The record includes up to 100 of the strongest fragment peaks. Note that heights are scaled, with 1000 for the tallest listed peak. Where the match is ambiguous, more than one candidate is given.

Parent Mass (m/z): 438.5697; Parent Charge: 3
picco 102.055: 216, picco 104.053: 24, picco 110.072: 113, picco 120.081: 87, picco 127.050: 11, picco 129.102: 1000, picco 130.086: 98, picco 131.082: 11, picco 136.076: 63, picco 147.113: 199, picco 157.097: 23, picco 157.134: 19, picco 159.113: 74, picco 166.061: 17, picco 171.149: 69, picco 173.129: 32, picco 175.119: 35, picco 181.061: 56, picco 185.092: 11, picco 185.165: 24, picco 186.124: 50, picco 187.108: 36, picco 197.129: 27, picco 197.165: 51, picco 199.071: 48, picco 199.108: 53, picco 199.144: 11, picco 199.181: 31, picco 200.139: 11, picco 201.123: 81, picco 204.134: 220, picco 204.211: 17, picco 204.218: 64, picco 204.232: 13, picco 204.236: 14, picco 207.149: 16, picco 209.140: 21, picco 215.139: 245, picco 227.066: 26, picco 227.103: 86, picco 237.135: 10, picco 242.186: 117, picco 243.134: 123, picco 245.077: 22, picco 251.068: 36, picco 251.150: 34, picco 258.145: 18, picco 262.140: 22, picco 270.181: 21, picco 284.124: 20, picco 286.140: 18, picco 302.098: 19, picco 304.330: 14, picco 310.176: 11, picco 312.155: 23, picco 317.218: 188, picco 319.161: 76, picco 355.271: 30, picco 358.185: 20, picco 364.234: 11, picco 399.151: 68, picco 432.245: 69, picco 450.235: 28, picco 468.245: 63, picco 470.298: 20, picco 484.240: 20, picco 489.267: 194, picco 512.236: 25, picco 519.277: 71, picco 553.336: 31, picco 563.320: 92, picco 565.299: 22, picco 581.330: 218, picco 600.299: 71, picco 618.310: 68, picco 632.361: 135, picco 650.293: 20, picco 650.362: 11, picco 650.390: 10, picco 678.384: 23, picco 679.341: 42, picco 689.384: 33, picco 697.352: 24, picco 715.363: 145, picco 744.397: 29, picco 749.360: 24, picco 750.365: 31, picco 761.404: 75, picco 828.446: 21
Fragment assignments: 147.113 -> y1 +K, 204.134 -> y2 +G, 317.218 -> y3 +L, 159.113 -> y3^2, 432.245 -> y4 +D, 489.267 -> y5 +G, 618.310 -> y6 +E, 715.363 -> y7 +P, 358.185 -> y7^2, 828.446 -> y8 +I, 245.077 -> b2 +ED, 129.102 -> y1-H2O, 130.086 -> y1-NH3, 186.124 -> y2-H2O, 187.108 -> y2-NH3, 600.299 -> y6-H2O, 697.352 -> y7-H2O, 227.066 -> b2-H2O, 468.245 -> b4-H2O, 581.330 -> b5-H2O, 678.384 -> b6-H2O, 102.055 -> a1, 284.124 -> int(PEG), 286.140 -> int(GDL), 302.098 -> int(EGD), 355.271 -> int(LKI), 399.151 -> int(PEGD), 470.298 -> int(DLKI), 512.236 -> int(PEGDL)
Suggested sequence: EDLKIPEGDLGK, 0.99
Modifications: none
Molecular formula: C57H96N14O21
Calculated monoisotopic mass: 1312.6874 Da
Mass error: -0.1 ppm
Share of listed intensity explained: 56%
Bond coverage: 9 of 11
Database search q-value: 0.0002
Precursor neutral mass: 1312.687 Da

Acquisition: enzyme=trypsin. Instrument: Q Exactive.